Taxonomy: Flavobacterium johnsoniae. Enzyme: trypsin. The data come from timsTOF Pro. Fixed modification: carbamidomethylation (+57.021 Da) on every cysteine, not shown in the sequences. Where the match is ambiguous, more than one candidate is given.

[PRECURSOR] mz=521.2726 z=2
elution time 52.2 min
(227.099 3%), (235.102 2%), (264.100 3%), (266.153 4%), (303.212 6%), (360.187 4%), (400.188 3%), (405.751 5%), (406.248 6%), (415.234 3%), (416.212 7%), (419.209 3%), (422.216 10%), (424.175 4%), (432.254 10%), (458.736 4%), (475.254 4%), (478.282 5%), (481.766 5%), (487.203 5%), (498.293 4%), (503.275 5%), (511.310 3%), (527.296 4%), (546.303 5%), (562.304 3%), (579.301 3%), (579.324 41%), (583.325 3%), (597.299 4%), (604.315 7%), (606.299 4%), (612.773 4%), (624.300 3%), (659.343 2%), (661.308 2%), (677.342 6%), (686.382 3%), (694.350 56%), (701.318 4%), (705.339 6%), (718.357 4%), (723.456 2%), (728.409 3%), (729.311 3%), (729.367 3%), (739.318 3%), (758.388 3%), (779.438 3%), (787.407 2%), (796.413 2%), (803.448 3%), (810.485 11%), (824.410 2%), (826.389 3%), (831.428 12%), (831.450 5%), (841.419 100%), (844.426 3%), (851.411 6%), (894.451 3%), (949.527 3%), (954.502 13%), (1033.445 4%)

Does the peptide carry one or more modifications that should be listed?
None to report.

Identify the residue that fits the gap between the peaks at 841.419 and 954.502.
They sit 113.083 apart, and that matches leucine or isoleucine (L/I) (residue mass 113.084).

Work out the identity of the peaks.
303.212 is y2 +KR, 432.254 is y3 +E, 579.324 is y4 +F, 694.350 is y5 +D, 841.419 is y6 +F, 954.502 is y7 +L

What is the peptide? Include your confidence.
SLFDFEKR
Confidence: 99%
Other possibilities: nothing close

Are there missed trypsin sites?
After K7; 1 in total.